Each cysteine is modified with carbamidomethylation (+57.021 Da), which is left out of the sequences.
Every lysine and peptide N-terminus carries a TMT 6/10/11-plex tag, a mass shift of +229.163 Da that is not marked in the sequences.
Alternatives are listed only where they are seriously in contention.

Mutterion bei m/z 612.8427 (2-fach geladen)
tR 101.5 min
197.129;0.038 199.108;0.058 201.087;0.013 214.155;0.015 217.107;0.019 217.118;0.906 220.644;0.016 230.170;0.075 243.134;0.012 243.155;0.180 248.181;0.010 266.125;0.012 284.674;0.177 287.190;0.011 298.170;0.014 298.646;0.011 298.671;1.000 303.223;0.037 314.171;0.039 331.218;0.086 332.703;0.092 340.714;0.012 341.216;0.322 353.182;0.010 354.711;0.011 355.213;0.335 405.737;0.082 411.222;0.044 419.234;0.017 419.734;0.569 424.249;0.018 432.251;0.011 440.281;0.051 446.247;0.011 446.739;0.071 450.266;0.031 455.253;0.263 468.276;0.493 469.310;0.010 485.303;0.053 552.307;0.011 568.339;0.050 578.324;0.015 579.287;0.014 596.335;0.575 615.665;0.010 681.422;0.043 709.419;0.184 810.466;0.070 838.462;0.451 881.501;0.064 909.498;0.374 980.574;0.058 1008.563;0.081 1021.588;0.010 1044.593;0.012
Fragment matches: 217.118 (y2) | 331.218 (b1) | 468.276 (b2) | 596.335 (b3) | 709.419 (b4) | 355.213 (b4^2) | 838.462 (b5) | 419.734 (b5^2) | 909.498 (b6) | 455.253 (b6^2) | 1008.563 (b7) | 199.108 (y2-H2O) | 450.266 (b2-H2O) | 578.324 (b3-H2O) | 411.222 (b5-NH3^2) | 446.247 (b6-H2O^2) | 446.739 (b6-NH3^2) | 303.223 (a1) | 440.281 (a2) | 568.339 (a3) | 681.422 (a4) | 810.466 (a5) | 881.501 (a6) | 980.574 (a7) | 197.129 (int. VP) | 201.087 (int. EA) | 243.134 (int. IE) | 266.125 (int. HQ) | 314.171 (int. IEA) | 230.170 (tag ion)
Rank 1: THQIEAVPT (prob. 99%)
PTMs: only the fixed ones; Calculated mass: 1223.6713 Da; Mass error: -0.4 ppm; Matched intensity: 70%; Cleavages seen: 7 of 8; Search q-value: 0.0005; Protein match: Sterol carrier protein 2 (SCP2, P22307); Residues: 416-424; Precursor neutral mass: 1223.671 Da; Peptide ends: one end was not made by the enzyme

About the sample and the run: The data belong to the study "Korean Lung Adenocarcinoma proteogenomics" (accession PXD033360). The specimen is from Homo sapiens. Sample details: material: lung tissue; clinical group: never-smoker lung adenocarcinoma without EGFR or ALK alteration; extract: tryptic peptides, high-pH reversed-phase fraction, global proteome; fraction: 22. Peptides were generated by digestion with trypsin. The peptide ions were fragmented by HCD; the mass spectrometer was Q Exactive.